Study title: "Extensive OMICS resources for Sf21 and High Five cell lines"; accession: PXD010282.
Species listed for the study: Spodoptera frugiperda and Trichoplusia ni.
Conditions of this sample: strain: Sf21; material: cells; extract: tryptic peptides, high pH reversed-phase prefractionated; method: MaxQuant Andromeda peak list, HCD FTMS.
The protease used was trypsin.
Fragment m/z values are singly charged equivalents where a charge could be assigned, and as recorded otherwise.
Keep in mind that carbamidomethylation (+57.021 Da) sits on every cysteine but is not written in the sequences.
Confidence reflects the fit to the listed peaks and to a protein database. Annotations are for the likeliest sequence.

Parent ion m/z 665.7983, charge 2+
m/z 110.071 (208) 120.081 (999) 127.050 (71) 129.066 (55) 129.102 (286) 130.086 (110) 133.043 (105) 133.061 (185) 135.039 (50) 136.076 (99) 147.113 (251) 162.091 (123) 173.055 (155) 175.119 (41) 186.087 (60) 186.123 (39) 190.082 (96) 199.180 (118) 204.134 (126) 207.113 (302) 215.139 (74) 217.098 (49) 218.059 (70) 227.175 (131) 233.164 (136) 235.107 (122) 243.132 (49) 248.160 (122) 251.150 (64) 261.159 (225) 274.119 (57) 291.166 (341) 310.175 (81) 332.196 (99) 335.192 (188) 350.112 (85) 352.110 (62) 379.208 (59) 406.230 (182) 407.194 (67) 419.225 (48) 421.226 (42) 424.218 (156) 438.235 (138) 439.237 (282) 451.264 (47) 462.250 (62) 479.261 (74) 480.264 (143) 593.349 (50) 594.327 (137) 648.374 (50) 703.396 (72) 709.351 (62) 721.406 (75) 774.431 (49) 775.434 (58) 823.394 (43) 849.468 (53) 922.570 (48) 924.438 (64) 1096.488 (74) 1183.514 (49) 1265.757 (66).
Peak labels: y1 +K = 147.113, y2 +Y = 310.175, y3 +N = 424.218, y5 +GI = 594.327, y6 +D = 709.351, y7 +N = 823.394, y8 +T = 924.438, y10 +GD = 1096.488, y11 +S = 1183.514, b2 +FS = 235.107, y1-H2O = 129.102, y1-NH3 = 130.086, y3-NH3 = 407.194, b2-H2O = 217.098, b3-H2O = 274.119, a2 = 207.113, imm(F) = 120.081, imm(Y) = 136.076
Likeliest peptide: FSGDTNDGINYK
Match confidence: 99%
Runners-up: none
Chemical formula: C57H83N15O22
Calculated monoisotopic mass: 1329.5837 Da
Mass error: -1.2 ppm
Share of listed intensity explained: 39%
Bond coverage: 9 of 11
Order not fixed by the main ion series: G3-D4, G8-I9